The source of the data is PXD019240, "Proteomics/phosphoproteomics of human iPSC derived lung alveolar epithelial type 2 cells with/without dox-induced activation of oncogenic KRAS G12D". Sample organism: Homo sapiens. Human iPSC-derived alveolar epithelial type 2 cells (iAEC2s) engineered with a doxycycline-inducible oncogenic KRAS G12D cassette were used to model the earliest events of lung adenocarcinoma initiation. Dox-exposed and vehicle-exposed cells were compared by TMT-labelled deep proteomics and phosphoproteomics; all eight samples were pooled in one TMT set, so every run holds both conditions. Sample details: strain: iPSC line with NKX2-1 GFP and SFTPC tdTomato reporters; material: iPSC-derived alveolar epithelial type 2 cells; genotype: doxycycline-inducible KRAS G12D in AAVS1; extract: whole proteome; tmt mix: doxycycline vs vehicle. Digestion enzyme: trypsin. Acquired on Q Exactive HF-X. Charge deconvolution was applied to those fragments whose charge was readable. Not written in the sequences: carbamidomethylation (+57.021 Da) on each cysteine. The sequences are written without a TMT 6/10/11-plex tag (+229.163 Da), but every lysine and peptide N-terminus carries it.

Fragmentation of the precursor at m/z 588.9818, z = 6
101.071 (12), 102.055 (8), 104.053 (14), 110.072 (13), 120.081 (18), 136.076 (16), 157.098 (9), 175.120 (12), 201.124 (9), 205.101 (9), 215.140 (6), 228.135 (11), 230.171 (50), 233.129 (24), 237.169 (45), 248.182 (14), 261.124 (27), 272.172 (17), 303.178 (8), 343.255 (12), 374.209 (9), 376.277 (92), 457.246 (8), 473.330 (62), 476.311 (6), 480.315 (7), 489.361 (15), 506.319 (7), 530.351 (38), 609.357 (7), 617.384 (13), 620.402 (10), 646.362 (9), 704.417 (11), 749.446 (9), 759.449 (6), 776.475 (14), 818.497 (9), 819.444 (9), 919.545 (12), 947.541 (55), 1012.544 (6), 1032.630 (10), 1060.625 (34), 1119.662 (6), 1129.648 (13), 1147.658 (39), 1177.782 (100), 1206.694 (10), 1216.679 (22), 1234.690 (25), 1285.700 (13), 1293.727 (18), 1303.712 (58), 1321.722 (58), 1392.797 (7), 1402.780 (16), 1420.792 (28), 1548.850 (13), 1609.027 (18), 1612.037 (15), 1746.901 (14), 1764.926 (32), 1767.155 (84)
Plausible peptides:
* AKCELSSSVQTDINLPYLTMDSSGPK (99%)
Molecular formula: C144[13C]12H257N34[15N]3O50S2; Calculated mass: 3527.8460 Da; Mass error: +0.3 ppm; Explained intensity: 68%; Backbone bonds with an ion: 15 of 25; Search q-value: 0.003; Measured neutral mass: 3527.847 Da
Interpreted peaks:
101.071  Imm-Q
102.055  Imm-E
104.053  Imm-M
136.076  Imm-Y
201.124  internal-LS
215.140  internal-LT
228.135  internal-VQ
230.171  whole tag
233.129  internal-PY-CO
237.169  y2(2+)
261.124  internal-PY
374.209  internal-LPY
376.277  y1
473.330  y2
530.351  y3
617.384  y4
704.417  y5
818.497  b3
819.444  y6
919.545  a4
947.541  b4
1032.630  a5
1060.625  b5
1119.662  a6
1129.648  b6-H2O
1147.658  b6
1206.694  a7
1216.679  b7-H2O
1234.690  b7
1293.727  a8
1303.712  b8-H2O
1321.722  b8
1392.797  a9
1402.780  b9-H2O
1420.792  b9
1548.850  b10
1746.901  b12-H2O
1764.926  b12